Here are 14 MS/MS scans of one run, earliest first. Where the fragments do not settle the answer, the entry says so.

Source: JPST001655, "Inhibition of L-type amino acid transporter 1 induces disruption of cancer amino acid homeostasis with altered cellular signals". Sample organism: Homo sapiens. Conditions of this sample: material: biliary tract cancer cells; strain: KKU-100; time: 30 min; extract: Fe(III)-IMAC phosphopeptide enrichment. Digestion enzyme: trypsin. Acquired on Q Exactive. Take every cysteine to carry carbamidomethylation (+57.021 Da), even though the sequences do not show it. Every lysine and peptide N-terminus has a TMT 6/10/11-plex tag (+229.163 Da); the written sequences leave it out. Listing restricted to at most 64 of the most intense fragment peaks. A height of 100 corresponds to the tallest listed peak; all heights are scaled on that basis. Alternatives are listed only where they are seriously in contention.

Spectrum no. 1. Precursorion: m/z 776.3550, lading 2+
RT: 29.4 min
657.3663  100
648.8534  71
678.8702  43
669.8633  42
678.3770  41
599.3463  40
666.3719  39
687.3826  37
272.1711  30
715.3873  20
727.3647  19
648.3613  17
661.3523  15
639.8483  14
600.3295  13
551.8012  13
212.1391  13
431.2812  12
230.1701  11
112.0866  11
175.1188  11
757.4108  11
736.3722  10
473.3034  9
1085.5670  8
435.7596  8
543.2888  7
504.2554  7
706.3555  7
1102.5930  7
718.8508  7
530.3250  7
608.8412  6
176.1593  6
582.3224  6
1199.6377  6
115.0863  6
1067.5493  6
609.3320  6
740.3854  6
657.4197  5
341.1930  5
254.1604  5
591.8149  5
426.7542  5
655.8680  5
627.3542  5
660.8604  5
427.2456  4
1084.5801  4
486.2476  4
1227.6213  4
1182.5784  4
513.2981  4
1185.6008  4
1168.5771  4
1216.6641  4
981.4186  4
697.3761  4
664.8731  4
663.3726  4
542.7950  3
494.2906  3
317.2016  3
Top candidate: SRGS(+79.97)PRYS(+79.97)PR 99%
Monoisotopic mass: 1550.6959 Da
Mass error: -0.3 ppm
Identified fragments:
175.1188	y1
272.1711	y2
317.2016	b1
473.3034	b2
530.3250	b3
254.1604	y2-H2O
341.1930	y3-H3PO4
504.2554	y4-H3PO4
757.4108	y6-H3PO4
513.2981	b3-NH3
599.3463	b4-H3PO4
426.7542	b6-H3PO4^2+
727.3647	precursor-H3PO4^2+
112.0866	imm(R-NH3)
230.1701	cleaved tag

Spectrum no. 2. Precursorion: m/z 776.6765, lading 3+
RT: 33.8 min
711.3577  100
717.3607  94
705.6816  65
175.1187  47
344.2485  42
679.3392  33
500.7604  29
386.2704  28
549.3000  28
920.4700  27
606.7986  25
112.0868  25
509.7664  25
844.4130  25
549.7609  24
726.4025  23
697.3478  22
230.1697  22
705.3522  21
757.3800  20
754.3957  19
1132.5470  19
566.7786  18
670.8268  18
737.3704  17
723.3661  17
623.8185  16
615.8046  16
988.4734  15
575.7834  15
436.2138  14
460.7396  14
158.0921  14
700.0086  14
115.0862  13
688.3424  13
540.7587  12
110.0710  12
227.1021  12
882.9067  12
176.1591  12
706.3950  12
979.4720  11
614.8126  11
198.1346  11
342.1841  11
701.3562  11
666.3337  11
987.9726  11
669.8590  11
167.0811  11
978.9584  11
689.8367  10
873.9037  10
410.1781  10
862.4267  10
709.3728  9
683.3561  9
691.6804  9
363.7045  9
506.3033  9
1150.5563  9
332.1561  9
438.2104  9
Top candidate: RHCAPS(+79.97)PDRS(+79.97)PELSSSR 90%
Monoisotopic mass: 2327.0082 Da
Mass error: -0.2 ppm
Identified fragments:
175.1187	y1
436.2138	y4
549.3000	y5
386.2704	b1
683.3561	b3
342.1841	b3^2+
754.3957	b4
158.0921	y1-NH3
332.1561	y3-NH3
757.3800	y7-H2O
844.4130	y8-H3PO4
500.7604	y9-H3PO4^2+
606.7986	y11-H3PO4^2+
506.3033	b2-NH3
666.3337	b3-NH3
737.3704	b4-NH3
920.4700	b6-H3PO4
460.7396	b6-H3PO4^2+
1132.5470	b8-H3PO4
566.7786	b8-H3PO4^2+
726.4025	a4
110.0710	imm(H)
112.0868	imm(R-NH3)
230.1697	cleaved tag

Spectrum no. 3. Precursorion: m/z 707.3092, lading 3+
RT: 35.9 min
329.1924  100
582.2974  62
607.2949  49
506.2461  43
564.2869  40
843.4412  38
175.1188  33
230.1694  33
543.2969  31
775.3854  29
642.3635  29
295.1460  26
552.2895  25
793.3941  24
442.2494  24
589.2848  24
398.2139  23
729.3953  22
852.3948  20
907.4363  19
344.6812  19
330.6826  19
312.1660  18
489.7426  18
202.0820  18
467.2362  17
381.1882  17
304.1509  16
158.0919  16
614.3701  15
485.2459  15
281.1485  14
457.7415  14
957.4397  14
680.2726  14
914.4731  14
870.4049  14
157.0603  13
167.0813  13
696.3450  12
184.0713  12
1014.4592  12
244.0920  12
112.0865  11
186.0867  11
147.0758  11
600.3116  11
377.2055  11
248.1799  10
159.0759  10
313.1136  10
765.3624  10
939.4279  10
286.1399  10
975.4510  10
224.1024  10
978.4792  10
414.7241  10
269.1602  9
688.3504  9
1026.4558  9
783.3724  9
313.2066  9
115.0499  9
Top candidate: M(+15.99)ETVSNASSSSNPSS(+79.97)PGR 98%
Monoisotopic mass: 2118.9092 Da
Mass error: -1.6 ppm
Identified fragments:
175.1188	y1
329.1924	y3
680.2726	y6
377.2055	b1
506.2461	b2
607.2949	b3
793.3941	b5
907.4363	b6
978.4792	b7
158.0919	y1-NH3
312.1660	y3-NH3
398.2139	y4-H3PO4
485.2459	y5-H3PO4
582.2974	y6-H3PO4
696.3450	y7-H3PO4
783.3724	y8-H3PO4
870.4049	y9-H3PO4
957.4397	y10-H3PO4
442.2494	b2-CH4SO
543.2969	b3-CH4SO
589.2848	b3-H2O
642.3635	b4-CH4SO
688.3504	b4-H2O
729.3953	b5-CH4SO
775.3854	b5-H2O
843.4412	b6-CH4SO
914.4731	b7-CH4SO
159.0759	internal AS
184.0713	internal SN-H2O
186.0867	internal NA
202.0820	internal SN
112.0865	imm(R-NH3)
230.1694	cleaved tag

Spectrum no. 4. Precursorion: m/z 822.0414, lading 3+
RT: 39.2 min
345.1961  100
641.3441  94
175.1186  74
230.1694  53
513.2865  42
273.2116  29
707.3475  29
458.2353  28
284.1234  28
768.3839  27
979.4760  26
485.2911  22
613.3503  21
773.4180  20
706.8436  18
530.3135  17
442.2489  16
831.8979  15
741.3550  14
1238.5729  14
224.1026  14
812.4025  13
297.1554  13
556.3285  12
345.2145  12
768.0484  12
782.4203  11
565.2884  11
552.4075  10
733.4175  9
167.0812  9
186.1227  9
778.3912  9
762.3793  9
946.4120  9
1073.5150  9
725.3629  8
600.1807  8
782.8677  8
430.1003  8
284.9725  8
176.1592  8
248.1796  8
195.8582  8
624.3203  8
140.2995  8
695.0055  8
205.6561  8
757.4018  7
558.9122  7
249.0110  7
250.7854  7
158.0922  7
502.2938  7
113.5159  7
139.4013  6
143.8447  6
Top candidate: DPAQPM(+15.99)S(+79.97)PGEATQSGARPADR 90%
Monoisotopic mass: 2463.1053 Da
Mass error: -1.2 ppm
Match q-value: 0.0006
Identified fragments:
175.1186	y1
458.2353	y4
565.2884	y11^2+
706.8436	y14^2+
345.1961	b1
442.2489	b2
513.2865	b3
641.3441	b4
158.0922	y1-NH3
725.3629	y7-NH3
812.4025	y8-NH3
741.3550	y15-H3PO4^2+
624.3203	b4-NH3
485.2911	a3
613.3503	a4
284.1234	internal PGE
297.1554	internal PAQ
230.1694	cleaved tag
707.3475	y14^2+ 13C

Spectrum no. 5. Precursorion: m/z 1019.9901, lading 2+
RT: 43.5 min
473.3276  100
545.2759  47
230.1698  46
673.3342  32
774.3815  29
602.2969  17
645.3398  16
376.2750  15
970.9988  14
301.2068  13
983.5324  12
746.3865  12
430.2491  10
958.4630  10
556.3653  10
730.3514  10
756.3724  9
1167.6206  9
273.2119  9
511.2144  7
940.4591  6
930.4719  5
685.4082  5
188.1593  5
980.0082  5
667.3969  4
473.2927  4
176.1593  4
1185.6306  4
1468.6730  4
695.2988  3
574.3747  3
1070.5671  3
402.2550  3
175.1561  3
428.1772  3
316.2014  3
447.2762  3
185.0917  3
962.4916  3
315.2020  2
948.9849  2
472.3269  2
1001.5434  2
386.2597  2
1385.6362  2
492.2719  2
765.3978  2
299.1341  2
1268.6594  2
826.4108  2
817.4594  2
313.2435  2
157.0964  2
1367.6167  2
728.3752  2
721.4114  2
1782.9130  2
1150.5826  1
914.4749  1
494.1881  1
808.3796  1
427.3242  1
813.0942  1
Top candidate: AEDGATPSPS(+79.97)NETPK 65%; AEDGAT(+79.97)PSPSNETPK 10%; AEDGATPS(+79.97)PSNETPK 10%; AEDGATPSPSNET(+79.97)PK 10%
The site of the modification is ambiguous.
Identified fragments, assuming the first:
376.2750	y1
473.3276	y2
574.3747	y3
817.4594	y5
301.2068	b1
430.2491	b2
545.2759	b3
602.2969	b4
673.3342	b5
774.3815	b6
958.4630	b8
556.3653	y3-H2O
685.4082	y4-H2O
983.5324	y7-H3PO4
492.2719	y7-H3PO4^2+
1070.5671	y8-H3PO4
1167.6206	y9-H3PO4
1268.6594	y10-H3PO4
756.3724	b6-H2O
940.4591	b8-H2O
1367.6167	b12-H3PO4
1468.6730	b13-H3PO4
273.2119	a1
402.2550	a2
645.3398	a5
746.3865	a6
930.4719	a8
970.9988	precursor-H3PO4^2+
157.0964	internal PS-CO
185.0917	internal PS
230.1698	cleaved tag

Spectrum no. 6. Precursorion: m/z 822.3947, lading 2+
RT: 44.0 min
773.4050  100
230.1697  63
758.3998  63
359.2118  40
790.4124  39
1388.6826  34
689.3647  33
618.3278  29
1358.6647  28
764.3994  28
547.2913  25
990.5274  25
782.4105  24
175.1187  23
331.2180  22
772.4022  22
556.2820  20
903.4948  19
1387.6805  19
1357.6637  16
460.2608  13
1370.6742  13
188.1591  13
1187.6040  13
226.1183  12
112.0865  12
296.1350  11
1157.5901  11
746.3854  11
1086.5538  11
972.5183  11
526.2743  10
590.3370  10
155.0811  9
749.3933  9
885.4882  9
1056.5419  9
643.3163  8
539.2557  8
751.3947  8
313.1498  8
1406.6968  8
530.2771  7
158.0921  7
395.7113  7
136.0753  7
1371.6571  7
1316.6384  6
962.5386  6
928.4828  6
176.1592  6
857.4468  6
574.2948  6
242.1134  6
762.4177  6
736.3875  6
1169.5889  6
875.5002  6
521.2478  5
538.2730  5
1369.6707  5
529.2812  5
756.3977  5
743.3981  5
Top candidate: ETSAATLSPGASS(+79.97)R 55%; ETSAATLSPGAS(+79.97)SR 35%; ETSAATLS(+79.97)PGASSR 10%
The site of the modification is ambiguous.
Identified fragments, assuming the first:
175.1187	y1
359.2118	b1
460.2608	b2
547.2913	b3
618.3278	b4
689.3647	b5
790.4124	b6
903.4948	b7
990.5274	b8
158.0921	y1-NH3
556.2820	y6-H3PO4
643.3163	y7-H3PO4
756.3977	y8-H3PO4
857.4468	y9-H3PO4
928.4828	y10-H3PO4
1086.5538	y12-H3PO4
1187.6040	y13-H3PO4
529.2812	b3-H2O
772.4022	b6-H2O
885.4882	b7-H2O
972.5183	b8-H2O
331.2180	a1
590.3370	a4
762.4177	a6
875.5002	a7
962.5386	a8
773.4050	precursor-H3PO4^2+
155.0811	internal PG
226.1183	internal PGA
242.1134	internal SPG
313.1498	internal SPGA
112.0865	imm(R-NH3)
230.1697	cleaved tag

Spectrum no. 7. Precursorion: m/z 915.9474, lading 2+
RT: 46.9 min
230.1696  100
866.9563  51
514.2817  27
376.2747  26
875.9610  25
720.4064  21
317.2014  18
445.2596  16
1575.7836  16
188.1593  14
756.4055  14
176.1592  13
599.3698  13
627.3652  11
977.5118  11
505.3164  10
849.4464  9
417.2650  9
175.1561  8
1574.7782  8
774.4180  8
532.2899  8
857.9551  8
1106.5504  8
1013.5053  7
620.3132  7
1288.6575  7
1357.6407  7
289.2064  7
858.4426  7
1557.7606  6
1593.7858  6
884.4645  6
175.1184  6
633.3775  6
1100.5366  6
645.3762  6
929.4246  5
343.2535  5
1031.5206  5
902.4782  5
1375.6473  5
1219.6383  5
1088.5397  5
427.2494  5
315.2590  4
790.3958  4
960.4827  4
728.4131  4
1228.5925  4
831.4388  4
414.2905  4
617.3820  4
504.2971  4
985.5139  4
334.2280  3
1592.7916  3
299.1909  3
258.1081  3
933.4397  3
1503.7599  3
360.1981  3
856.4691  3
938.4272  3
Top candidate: SQS(+79.97)IEQESQEK 99%
Monoisotopic mass: 1829.8814 Da
Mass error: -0.6 ppm
Identified fragments:
376.2747	y1
505.3164	y2
633.3775	y3
720.4064	y4
849.4464	y5
977.5118	y6
1106.5504	y7
1219.6383	y8
317.2014	b1
445.2596	b2
831.4388	y5-H2O
960.4827	y6-NH3
1088.5397	y7-H2O
1288.6575	y9-H3PO4
427.2494	b2-H2O
514.2817	b3-H3PO4
627.3652	b4-H3PO4
756.4055	b5-H3PO4
884.4645	b6-H3PO4
1013.5053	b7-H3PO4
1100.5366	b8-H3PO4
1228.5925	b9-H3PO4
1357.6407	b10-H3PO4
289.2064	a1
417.2650	a2
866.9563	precursor-H3PO4^2+
258.1081	internal EQ
230.1696	cleaved tag

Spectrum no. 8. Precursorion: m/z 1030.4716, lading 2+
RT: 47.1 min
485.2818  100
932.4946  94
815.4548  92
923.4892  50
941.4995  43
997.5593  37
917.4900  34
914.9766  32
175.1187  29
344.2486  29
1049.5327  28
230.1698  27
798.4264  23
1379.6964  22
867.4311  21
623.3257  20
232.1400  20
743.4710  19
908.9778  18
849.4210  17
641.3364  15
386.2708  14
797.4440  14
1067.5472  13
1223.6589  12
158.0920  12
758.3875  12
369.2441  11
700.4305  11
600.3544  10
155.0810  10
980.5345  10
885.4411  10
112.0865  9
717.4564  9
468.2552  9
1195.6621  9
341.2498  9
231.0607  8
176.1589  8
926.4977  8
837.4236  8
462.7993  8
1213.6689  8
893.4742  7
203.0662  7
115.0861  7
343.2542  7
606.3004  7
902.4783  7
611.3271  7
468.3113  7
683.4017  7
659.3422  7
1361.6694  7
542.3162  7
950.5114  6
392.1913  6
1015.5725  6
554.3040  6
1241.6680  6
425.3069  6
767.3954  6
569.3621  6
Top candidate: RVTNDIS(+79.97)PESS(+79.97)PGVGR 95%
Monoisotopic mass: 2058.9340 Da
Mass error: -2.6 ppm
Identified fragments:
175.1187	y1
232.1400	y2
485.2818	y5
386.2708	b1
700.4305	b4
815.4548	b5
158.0920	y1-NH3
468.2552	y5-NH3
554.3040	y6-H3PO4
641.3364	y7-H3PO4
867.4311	y9-H3PO4
468.3113	b2-NH3
569.3621	b3-NH3
683.4017	b4-NH3
797.4440	b5-H2O
798.4264	b5-NH3
997.5593	b7-H3PO4
1223.6589	b9-H3PO4
112.0865	imm(R-NH3)
230.1698	cleaved tag

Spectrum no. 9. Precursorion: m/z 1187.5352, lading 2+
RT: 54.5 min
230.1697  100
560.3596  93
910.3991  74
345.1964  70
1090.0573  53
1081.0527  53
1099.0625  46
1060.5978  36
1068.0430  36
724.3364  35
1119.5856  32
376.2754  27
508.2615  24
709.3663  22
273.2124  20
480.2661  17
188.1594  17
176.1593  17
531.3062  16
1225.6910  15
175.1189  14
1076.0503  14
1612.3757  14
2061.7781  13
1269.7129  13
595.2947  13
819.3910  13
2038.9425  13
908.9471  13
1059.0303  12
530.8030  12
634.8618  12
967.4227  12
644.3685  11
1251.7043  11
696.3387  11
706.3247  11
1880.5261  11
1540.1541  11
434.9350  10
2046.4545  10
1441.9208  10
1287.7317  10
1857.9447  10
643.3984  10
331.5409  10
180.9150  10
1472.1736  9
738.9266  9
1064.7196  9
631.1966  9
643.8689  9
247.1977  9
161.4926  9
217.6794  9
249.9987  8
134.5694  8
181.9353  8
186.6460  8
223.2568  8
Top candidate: DYSEADGLS(+79.97)ERTT(+79.97)PSK 55%; DYSEADGLSERT(+79.97)T(+79.97)PSK 35%; DYSEADGLS(+79.97)ERT(+79.97)TPSK 10%
The site of the modification is ambiguous.
Identified fragments, assuming the first:
376.2754	y1
560.3596	y3
345.1964	b1
508.2615	b2
595.2947	b3
724.3364	b4
910.3991	b6
967.4227	b7
643.3984	y4-H3PO4
706.3247	b4-H2O
480.2661	a2
696.3387	a4
230.1697	cleaved tag

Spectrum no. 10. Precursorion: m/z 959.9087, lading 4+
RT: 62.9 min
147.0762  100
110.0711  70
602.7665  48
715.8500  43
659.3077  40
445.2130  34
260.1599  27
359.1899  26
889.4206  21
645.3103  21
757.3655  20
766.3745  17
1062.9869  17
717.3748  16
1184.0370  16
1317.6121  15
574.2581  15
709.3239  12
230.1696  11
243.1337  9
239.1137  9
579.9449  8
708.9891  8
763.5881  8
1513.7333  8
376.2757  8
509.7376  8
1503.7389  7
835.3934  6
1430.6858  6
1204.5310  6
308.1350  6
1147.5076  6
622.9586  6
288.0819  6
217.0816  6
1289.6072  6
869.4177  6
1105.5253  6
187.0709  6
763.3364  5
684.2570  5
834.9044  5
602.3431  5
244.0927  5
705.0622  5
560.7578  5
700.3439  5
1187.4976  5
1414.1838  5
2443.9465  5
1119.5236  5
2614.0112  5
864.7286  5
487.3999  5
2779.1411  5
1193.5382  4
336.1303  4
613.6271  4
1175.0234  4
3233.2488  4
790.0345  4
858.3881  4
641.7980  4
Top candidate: TRDDGDEEGLLTHS(+79.97)EEELEHSQDTDADDGALQ 98%
Monoisotopic mass: 3835.6020 Da
Mass error: +1.0 ppm
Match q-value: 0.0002
Identified fragments:
147.0762	y1
260.1599	y2
602.3431	b3
717.3748	b4
359.1899	b4^2+
889.4206	b6
445.2130	b6^2+
509.7376	b7^2+
1147.5076	b8
574.2581	b8^2+
1204.5310	b9
602.7665	b9^2+
1317.6121	b10
659.3077	b10^2+
1430.6858	b11
715.8500	b11^2+
766.3745	b12^2+
834.9044	b13^2+
243.1337	y2-NH3
700.3439	b4-NH3
757.3655	b5-NH3
1187.4976	b9-NH3
1513.7333	b12-H2O
869.4177	b14-H3PO4^2+
1062.9869	b17-H3PO4^2+
1119.5236	b18-H3PO4^2+
1184.0370	b19-H3PO4^2+
1289.6072	a10
187.0709	internal EG
217.0816	internal DT
239.1137	internal TH
244.0927	internal QD
288.0819	internal DDG
110.0711	imm(H)
230.1696	cleaved tag

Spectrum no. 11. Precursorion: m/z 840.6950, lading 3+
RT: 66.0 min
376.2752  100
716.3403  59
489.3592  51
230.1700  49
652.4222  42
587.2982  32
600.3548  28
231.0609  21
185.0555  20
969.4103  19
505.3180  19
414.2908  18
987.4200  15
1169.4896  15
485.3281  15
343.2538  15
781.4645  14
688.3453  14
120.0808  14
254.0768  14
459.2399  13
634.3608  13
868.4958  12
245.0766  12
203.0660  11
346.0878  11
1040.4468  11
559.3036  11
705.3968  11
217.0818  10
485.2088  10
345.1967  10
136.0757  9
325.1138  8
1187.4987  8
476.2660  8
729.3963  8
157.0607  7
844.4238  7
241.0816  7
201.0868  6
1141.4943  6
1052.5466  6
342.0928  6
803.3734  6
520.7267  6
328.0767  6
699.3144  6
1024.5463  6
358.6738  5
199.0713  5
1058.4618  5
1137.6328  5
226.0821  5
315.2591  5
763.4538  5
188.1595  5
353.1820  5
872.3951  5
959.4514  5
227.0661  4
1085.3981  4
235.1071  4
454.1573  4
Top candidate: DNQESS(+79.97)DAELS(+79.97)SSEYIK 50%; DNQESS(+79.97)DAELSS(+79.97)SEYIK 35%
The site of the modification is ambiguous.
Identified fragments, assuming the first:
376.2752	y1
489.3592	y2
652.4222	y3
781.4645	y4
868.4958	y5
345.1967	b1
459.2399	b2
587.2982	b3
716.3403	b4
803.3734	b5
1085.3981	b7
763.4538	y4-H2O
1024.5463	y7-H3PO4
1137.6328	y8-H3PO4
699.3144	b4-NH3
872.3951	b6-H3PO4
987.4200	b7-H3PO4
1058.4618	b8-H3PO4
1187.4987	b9-H3PO4
559.3036	a3
688.3453	a4
199.0713	internal ES-H2O
201.0868	internal AE
217.0818	internal ES
136.0757	imm(Y)
230.1700	cleaved tag

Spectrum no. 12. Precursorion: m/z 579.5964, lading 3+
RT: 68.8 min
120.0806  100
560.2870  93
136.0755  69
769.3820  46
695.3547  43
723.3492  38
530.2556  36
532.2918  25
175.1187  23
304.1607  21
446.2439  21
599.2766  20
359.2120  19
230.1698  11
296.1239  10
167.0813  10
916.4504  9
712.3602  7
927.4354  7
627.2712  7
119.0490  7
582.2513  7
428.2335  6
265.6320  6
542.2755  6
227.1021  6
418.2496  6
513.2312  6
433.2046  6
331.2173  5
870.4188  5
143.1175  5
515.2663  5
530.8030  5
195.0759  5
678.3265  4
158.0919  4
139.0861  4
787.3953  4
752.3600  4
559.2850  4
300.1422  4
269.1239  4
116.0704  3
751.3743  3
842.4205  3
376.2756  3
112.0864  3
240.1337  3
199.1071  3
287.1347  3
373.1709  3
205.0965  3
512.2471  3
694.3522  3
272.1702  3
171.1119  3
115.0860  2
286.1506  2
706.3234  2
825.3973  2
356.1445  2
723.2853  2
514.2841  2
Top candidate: ESNYFGLS(+79.97)PEER 99%
Monoisotopic mass: 1735.7657 Da
Mass error: +0.9 ppm
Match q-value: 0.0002
Identified fragments:
175.1187	y1
304.1607	y2
433.2046	y3
530.2556	y4
265.6320	y4^2+
359.2120	b1
446.2439	b2
560.2870	b3
723.3492	b4
870.4188	b5
927.4354	b6
158.0919	y1-NH3
286.1506	y2-H2O
287.1347	y2-NH3
512.2471	y4-H2O
513.2312	y4-NH3
599.2766	y5-H3PO4
300.1422	y5-H3PO4^2+
712.3602	y6-H3PO4
769.3820	y7-H3PO4
916.4504	y8-H3PO4
428.2335	b2-H2O
542.2755	b3-H2O
706.3234	b4-NH3
331.2173	a1
418.2496	a2
532.2918	a3
695.3547	a4
842.4205	a5
143.1175	internal GL-CO
171.1119	internal GL
199.1071	internal PE-CO
205.0965	internal FG
227.1021	internal PE
356.1445	internal PEE
112.0864	imm(R-NH3)
120.0806	imm(F)
136.0755	imm(Y)
230.1698	cleaved tag

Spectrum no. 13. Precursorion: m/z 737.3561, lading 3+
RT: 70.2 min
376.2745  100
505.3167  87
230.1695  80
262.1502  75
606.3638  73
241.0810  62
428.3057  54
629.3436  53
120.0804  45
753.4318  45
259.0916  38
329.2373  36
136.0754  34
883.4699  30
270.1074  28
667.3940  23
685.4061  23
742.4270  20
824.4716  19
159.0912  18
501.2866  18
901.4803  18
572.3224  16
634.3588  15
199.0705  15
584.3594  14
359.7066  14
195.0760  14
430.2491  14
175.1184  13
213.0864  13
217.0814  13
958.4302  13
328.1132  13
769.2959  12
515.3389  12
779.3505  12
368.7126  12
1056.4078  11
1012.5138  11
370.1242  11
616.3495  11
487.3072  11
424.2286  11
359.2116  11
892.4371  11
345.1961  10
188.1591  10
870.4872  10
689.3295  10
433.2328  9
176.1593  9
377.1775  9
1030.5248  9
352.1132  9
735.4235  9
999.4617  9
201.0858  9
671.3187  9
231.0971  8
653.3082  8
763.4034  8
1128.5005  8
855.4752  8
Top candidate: VVSS(+79.97)TSEEEEAFTEK 55%; VVSST(+79.97)SEEEEAFTEK 25%; VVSSTS(+79.97)EEEEAFTEK 15%
The site of the modification is ambiguous.
Identified fragments, assuming the first:
376.2745	y1
505.3167	y2
606.3638	y3
753.4318	y4
824.4716	y5
329.2373	b1
428.3057	b2
515.3389	b3
999.4617	b7
1128.5005	b8
487.3072	y2-H2O
735.4235	y4-H2O
584.3594	b4-H3PO4
685.4061	b5-H3PO4
901.4803	b7-H3PO4
1030.5248	b8-H3PO4
199.0705	internal SE-H2O
201.0858	internal EA
213.0864	internal TE-H2O
217.0814	internal SE
231.0971	internal TE
241.0810	internal EE-H2O
259.0916	internal EE
120.0804	imm(F)
230.1695	cleaved tag

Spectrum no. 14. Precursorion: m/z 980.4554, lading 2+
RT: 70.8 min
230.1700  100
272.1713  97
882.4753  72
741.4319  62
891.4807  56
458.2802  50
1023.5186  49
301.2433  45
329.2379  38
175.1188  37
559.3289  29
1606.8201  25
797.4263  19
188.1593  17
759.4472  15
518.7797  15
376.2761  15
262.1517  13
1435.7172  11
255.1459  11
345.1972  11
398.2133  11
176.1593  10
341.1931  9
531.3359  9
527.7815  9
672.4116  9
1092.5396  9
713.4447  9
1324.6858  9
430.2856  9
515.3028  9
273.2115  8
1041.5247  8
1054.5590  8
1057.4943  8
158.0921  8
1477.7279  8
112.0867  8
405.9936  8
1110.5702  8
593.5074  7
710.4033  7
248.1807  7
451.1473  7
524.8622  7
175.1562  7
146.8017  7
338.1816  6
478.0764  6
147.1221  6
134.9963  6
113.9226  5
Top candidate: VETLS(+79.97)PESALQGS(+79.97)PR 99%
Monoisotopic mass: 1958.8954 Da
Mass error: +0.4 ppm
Identified fragments:
175.1188	y1
272.1713	y2
329.2379	b1
458.2802	b2
559.3289	b3
672.4116	b4
158.0921	y1-NH3
255.1459	y2-NH3
341.1931	y3-H3PO4
398.2133	y4-H3PO4
797.4263	y8-H3PO4
1023.5186	y10-H3PO4
741.4319	b5-H3PO4
1054.5590	b8-H3PO4
301.2433	a1
430.2856	a2
531.3359	a3
112.0867	imm(R-NH3)
230.1700	cleaved tag